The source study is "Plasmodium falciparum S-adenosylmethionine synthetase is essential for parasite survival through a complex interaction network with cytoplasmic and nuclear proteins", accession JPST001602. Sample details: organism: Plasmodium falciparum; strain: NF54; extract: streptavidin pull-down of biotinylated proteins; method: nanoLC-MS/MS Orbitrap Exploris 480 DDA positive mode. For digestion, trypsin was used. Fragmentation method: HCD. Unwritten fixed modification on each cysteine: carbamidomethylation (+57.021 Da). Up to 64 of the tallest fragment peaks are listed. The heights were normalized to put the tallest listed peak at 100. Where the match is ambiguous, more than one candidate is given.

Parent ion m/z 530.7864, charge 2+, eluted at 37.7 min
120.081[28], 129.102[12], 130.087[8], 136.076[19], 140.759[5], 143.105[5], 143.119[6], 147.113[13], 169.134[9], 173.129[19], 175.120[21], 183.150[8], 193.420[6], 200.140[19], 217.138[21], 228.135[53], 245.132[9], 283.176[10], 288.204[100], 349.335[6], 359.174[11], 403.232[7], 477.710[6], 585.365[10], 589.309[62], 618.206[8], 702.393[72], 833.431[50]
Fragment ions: 175.12 y1, 200.14 a3, 217.14 internal-LM-CO, 228.14 b3, 245.13 internal-LM, 288.20 y2, 359.17 b4, 403.23 y3, 589.31 y4, 702.39 y5, 833.43 y6
Proposed peptide: GGLMLWDIR (0.99)
Monoisotopic mass: 1059.5535 Da
Error: +4.4 ppm
Cleavages seen: 6 of 8
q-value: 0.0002
Residues the ladder does not order: G1-L3